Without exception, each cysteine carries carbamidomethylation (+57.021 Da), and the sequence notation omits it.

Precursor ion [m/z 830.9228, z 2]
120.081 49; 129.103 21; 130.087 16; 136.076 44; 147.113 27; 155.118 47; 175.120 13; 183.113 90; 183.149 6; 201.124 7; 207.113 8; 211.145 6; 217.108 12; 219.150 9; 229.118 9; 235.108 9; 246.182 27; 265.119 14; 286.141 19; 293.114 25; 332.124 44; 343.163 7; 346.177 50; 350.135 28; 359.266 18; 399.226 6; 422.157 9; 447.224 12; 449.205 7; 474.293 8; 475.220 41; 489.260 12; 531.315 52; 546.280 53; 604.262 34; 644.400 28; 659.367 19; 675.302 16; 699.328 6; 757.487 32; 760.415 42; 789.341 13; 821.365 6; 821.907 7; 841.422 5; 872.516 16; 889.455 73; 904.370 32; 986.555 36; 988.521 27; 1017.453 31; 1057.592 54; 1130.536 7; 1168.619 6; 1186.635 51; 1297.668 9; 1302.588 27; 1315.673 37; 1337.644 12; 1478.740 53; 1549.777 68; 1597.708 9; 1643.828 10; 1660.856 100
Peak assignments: none made
Candidate sequences: unidentified

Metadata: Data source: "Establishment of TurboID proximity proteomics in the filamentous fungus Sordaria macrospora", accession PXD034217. Species: Sordaria macrospora. The sample: material: mycelium; medium: Sordaria Westergaard's medium with 50 nM biotin and 40 mg/L arginine; time: 4 days growth; treatment: biotin boost 10 µM, 30 min; extract: biotin affinity purification (Strep-Tactin). Proteolytic enzyme: trypsin. MS used: Q Exactive HF. Multiply charged fragments may be listed at their singly charged m/z, since the data were charge-deconvoluted.